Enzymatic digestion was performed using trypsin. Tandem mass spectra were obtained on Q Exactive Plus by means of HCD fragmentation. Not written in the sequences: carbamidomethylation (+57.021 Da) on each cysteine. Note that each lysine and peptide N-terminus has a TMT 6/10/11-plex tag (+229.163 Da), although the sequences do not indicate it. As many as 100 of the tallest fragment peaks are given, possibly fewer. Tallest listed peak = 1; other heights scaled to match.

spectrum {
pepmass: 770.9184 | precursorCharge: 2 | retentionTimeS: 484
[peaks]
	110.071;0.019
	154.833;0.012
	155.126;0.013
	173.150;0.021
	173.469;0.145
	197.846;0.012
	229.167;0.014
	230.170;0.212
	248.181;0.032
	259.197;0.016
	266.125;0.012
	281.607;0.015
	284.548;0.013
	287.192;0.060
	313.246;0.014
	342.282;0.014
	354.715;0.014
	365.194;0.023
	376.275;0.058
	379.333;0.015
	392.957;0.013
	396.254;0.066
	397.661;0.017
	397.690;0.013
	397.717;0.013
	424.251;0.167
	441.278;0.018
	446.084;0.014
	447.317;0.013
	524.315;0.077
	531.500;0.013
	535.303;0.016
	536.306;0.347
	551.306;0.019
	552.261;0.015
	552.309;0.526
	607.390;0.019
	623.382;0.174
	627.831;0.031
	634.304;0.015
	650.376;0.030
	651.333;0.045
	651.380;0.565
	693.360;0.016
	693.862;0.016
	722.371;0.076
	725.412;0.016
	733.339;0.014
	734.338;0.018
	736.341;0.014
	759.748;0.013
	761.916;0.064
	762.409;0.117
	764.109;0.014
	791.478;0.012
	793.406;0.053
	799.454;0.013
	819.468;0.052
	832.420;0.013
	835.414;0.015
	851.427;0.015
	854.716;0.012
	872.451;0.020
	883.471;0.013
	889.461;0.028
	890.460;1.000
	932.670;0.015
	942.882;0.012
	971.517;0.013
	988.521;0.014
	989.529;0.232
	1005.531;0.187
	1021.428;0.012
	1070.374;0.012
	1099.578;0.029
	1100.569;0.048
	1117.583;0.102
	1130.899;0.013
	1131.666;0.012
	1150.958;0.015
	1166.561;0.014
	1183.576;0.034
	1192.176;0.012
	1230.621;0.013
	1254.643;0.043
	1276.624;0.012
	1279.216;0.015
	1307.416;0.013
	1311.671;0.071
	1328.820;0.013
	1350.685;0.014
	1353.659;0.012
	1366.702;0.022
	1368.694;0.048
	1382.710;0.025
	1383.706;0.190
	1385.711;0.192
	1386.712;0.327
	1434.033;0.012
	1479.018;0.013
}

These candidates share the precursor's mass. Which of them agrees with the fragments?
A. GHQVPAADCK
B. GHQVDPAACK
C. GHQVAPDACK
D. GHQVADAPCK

A, sequence GHQVPAADCK. The b and y ions that match come to 16 for A, 12 for B, 14 for C and 12 for D.

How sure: almost certain
Identified fragments: 110.071 = H immonium, 230.170 = cleaved tag, 259.197 = a1, 266.125 = internal-HQ, 287.192 = b1, 365.194 = internal-HQV, 376.275 = y1, 396.254 = a2, 424.251 = b2, 524.315 = a3, 536.306 = y2, 552.309 = b3, 623.382 = a4, 627.831 = y9^2+, 634.304 = y3-NH3, 651.333 = y3, 651.380 = b4, 722.371 = y4, 761.916 = prec-H2O^2+, 762.409 = prec-NH3^2+, 793.406 = y5, 819.468 = b6, 872.451 = y6-H2O, 890.460 = y6, 971.517 = y7-H2O, 989.529 = y7, 1005.531 = b8, 1099.578 = y8-H2O, 1100.569 = y8-NH3, 1117.583 = y8, 1254.643 = y9